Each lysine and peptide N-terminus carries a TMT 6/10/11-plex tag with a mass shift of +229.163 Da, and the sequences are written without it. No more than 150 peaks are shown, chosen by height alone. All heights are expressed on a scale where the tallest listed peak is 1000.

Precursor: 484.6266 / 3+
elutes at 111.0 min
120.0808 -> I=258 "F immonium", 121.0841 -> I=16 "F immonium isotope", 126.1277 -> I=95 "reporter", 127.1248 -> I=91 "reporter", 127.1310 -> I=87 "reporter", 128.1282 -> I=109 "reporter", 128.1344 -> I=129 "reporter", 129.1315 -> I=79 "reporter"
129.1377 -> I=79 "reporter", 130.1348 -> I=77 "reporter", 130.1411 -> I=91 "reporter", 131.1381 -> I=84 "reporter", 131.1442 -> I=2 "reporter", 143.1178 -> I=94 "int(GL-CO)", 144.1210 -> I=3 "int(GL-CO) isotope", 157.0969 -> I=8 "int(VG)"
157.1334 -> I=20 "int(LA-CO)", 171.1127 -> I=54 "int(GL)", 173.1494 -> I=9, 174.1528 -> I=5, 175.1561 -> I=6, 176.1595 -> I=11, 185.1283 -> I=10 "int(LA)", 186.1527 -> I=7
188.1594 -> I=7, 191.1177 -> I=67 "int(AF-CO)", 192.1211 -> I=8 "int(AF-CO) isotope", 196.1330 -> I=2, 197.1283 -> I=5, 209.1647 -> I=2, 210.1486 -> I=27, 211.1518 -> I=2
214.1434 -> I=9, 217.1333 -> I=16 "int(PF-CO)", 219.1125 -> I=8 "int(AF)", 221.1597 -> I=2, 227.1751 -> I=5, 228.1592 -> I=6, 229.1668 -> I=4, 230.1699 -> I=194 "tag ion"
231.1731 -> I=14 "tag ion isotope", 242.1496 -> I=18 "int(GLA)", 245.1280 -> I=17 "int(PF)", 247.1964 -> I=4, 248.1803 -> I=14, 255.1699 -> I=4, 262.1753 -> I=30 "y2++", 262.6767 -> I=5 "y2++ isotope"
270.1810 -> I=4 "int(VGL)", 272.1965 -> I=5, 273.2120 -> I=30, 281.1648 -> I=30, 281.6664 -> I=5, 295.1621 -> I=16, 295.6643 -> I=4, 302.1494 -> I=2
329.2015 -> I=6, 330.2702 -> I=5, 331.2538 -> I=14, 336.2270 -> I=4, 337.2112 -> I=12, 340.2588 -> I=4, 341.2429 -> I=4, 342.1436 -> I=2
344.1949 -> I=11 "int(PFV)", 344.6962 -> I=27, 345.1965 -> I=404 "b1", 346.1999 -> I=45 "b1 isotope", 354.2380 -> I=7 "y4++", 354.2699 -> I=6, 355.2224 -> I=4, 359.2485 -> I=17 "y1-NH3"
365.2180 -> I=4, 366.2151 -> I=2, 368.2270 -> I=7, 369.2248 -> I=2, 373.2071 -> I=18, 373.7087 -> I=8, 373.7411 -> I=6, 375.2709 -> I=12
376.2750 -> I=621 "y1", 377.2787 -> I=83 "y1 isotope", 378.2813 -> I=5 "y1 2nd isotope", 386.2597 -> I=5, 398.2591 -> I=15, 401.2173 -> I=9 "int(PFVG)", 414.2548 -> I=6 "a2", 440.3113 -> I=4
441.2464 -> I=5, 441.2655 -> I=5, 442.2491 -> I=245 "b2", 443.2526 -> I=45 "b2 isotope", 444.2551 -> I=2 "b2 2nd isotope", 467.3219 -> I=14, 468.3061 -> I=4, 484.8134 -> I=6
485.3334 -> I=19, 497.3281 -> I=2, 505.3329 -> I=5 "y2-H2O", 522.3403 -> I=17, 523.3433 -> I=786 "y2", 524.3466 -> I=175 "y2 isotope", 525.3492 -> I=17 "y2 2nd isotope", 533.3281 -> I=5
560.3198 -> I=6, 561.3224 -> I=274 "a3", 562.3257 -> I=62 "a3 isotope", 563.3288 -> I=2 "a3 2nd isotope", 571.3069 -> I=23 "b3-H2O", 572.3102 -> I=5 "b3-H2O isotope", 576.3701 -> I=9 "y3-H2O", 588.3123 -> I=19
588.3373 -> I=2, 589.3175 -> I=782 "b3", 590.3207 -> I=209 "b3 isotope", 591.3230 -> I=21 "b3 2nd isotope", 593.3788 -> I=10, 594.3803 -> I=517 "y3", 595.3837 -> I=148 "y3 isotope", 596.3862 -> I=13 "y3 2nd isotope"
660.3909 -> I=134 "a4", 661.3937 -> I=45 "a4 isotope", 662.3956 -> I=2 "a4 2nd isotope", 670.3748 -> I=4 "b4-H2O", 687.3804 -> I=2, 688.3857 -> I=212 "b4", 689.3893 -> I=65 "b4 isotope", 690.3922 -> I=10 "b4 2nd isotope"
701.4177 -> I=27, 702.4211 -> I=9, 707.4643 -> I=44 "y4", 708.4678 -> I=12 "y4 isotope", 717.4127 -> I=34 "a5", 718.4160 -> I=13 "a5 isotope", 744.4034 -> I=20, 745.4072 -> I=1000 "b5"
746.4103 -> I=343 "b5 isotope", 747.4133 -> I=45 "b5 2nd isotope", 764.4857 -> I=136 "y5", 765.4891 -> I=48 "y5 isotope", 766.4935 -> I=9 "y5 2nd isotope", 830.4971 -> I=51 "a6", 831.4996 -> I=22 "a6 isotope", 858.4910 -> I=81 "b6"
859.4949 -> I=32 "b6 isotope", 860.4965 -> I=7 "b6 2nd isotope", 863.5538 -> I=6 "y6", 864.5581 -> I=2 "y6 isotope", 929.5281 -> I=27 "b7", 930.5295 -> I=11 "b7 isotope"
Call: DPFVGLAFK
Confidence in the match: high
Modifications: only the fixed ones
Molecular formula: C65[13C]8H112N12[15N]2O16
Bonds covered: 8 of 8
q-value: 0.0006
Residues the ladder does not order: none

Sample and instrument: The sample derives from Drosophila melanogaster. Conditions of this sample: run type: fraction series; strain: w1118; material: thorax (skeletal muscle), male; mixed conditions: age 1 week and 8 weeks; fraction: 7. enzyme=trypsin. Instrument: Orbitrap Fusion (fragmentation by HCD).